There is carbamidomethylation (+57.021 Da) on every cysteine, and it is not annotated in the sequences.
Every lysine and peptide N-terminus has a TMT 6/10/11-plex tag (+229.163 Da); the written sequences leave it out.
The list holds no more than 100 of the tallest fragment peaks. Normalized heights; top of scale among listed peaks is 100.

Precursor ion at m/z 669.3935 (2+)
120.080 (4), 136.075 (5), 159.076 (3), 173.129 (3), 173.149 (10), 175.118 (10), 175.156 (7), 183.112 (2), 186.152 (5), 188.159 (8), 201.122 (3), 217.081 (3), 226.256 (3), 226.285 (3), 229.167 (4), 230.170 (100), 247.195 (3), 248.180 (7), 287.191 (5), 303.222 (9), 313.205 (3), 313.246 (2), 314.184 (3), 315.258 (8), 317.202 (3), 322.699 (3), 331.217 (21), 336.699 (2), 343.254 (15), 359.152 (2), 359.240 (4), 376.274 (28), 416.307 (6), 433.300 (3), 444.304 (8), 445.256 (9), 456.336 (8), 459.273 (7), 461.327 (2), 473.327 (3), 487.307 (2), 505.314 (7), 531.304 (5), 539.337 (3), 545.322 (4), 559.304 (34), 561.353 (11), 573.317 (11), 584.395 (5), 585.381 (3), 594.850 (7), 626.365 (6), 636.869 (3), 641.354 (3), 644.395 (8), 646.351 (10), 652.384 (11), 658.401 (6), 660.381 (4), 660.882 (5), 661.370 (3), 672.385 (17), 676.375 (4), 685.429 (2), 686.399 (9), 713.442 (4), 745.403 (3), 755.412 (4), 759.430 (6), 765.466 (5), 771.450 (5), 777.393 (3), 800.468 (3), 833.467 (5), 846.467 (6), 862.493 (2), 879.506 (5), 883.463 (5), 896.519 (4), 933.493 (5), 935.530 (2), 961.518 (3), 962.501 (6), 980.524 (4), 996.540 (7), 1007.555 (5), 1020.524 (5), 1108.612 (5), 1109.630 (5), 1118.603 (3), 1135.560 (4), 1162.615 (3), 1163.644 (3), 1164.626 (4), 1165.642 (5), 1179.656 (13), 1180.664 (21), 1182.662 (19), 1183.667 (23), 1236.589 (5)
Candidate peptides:
#1 TQNLFEK, probability 0.99
Modifications: only the fixed ones | Calculated mass: 1336.7756 Da | Precursor mass error: -2.4 ppm | Share of listed intensity explained: 35% | Bond coverage: 6 of 6 | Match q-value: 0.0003 | Protein: mRNA-decapping enzyme 1B (DCP1B, Q8IZD4) | Species: Homo sapiens | Residues the ladder does not order: none
Matched peaks:
376.274	y1
505.314	y2
652.384	y3
765.466	y4
879.506	y5
1007.555	y6
331.217	b1
459.273	b2
573.317	b3
686.399	b4
833.467	b5
962.501	b6
487.307	y2-H2O
862.493	y5-NH3
303.222	a1
545.322	a3
658.401	a4
660.381	precursor-H2O(2+)
660.882	precursor-NH3(2+)
120.080	imm(F)
230.170	tag ion

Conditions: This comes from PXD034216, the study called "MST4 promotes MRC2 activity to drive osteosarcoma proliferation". Biological source: Homo sapiens. Sample conditions: strain: SaOS-2; material: osteosarcoma cells; tmt mix: MST4 overexpression and empty vector control, three replicates each. Digestion enzyme: trypsin. Instrument: Orbitrap Fusion; fragmentation: HCD.